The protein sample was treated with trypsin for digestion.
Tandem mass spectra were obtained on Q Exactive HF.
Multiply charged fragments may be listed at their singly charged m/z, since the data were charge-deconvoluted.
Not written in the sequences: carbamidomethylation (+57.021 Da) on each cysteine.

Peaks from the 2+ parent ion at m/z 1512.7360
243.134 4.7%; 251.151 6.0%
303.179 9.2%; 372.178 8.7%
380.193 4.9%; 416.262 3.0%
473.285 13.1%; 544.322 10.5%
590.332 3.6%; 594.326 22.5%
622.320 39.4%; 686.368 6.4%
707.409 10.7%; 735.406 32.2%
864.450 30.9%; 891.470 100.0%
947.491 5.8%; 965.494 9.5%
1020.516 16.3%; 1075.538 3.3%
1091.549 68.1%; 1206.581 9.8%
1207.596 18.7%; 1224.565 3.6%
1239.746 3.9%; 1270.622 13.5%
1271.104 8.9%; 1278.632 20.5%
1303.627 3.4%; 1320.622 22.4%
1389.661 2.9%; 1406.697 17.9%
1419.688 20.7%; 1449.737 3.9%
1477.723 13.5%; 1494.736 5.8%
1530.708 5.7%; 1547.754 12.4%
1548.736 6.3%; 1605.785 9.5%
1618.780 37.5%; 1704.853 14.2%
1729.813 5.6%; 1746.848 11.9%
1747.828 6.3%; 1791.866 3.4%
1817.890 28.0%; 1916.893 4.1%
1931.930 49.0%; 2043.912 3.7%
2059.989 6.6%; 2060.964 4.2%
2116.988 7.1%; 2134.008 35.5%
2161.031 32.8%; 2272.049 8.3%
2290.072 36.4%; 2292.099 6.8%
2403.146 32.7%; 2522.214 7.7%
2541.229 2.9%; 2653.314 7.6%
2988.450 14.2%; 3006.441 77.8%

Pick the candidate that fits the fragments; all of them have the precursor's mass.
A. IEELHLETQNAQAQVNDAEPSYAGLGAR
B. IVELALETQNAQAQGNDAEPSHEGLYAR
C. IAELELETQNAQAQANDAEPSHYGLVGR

A, peptide IEELHLETQNAQAQVNDAEPSYAGLGAR. Matched b and y ions: 34 for A, 0 for B and 0 for C.

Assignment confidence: high
Interpreted peaks:
mz,ion
303.18,y(3)
416.26,y(4)
473.29,y(5)
544.32,y(6)
891.47,y(9)
1020.52,y(10)
1091.55,y(11)
1206.58,y(12)
1320.62,y(13)
1419.69,y(14)
1547.75,y(15)
1618.78,y(16)
1746.85,y(17)
1817.89,y(18)
1931.93,y(19)
2059.99,y(20)
2161.03,y(21)
2290.07,y(22)
2403.15,y(23)
1270.62,y(24)++
2653.31,y(25)
243.13,b(2)
372.18,b(3)
622.32,b(5)
735.41,b(6)
864.45,b(7)
965.49,b(8)
1207.60,b(10)
1278.63,b(11)
1406.70,b(12)
1477.72,b(13)
1605.79,b(14)
1704.85,b(15)
2134.01,b(19)
1530.71,y(15)-NH3
1729.81,y(17)-NH3
2272.05,y(22)-H2O
2522.21,y(24)-H2O
947.49,b(8)-H2O
1075.54,b(9)-H2O
1389.66,b(12)-NH3
1916.89,b(17)-NH3
2116.99,b(19)-NH3
594.33,a(5)
707.41,a(6)
1449.74,a(13)
251.15,LH internal
380.19,ELH internal